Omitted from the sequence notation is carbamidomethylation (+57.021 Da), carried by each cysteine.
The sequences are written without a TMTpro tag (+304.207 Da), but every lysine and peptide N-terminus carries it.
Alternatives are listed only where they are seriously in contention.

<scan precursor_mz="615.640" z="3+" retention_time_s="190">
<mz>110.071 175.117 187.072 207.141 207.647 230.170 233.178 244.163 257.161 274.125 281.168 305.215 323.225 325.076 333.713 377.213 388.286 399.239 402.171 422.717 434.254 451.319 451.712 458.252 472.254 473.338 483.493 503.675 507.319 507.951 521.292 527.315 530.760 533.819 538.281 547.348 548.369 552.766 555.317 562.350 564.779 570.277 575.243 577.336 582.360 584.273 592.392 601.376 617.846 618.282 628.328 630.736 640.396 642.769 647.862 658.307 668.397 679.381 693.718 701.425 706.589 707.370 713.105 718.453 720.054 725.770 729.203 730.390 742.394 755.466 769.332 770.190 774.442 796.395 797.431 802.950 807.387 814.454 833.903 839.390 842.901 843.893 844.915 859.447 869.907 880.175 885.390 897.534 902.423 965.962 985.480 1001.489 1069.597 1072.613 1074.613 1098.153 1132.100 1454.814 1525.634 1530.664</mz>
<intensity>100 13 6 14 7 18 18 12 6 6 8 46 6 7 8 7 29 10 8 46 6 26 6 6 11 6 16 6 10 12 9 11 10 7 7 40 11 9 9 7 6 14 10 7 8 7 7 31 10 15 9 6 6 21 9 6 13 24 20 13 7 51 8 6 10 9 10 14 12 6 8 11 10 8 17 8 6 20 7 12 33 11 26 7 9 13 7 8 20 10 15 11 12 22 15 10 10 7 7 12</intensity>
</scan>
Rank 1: ELCHVCCMK
Confidence: 0.99
Not ruled out: none close
Mods: only the fixed ones; Chemical formula: C64[13C]14H131N17[15N]4O21S4; Theoretical neutral mass: 1843.9062 Da; Backbone bonds with an ion: 8 of 8; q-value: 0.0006; Protein: Disintegrin and metalloproteinase domain-containing protein 10 (ADAM10, O14672); Protein positions: 592-600; Taxon: Homo sapiens; Neutral mass: 1843.898 Da
Peak labels: 451.319: y1 | 582.360: y2 | 742.394: y3 | 902.423: y4 | 451.712: y4 2+ | 1001.489: y5 | 434.254: b1 | 547.348: b2 | 707.370: b3 | 422.717: b4 2+ | 472.254: b5 2+ | 885.390: y4-NH3 | 679.381: a3 | 110.071: immonium H | 305.215: cleaved tag

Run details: The sample derives from Homo sapiens. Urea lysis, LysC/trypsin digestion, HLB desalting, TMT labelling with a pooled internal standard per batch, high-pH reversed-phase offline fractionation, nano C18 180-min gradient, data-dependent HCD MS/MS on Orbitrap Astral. Experimental condition: run type: fraction series; material: spinal cord tissue; extract: high-pH reversed-phase peptide fraction; fraction: 87. The enzyme used for digestion was trypsin. Fragmentation: HCD; instrument: Orbitrap Astral.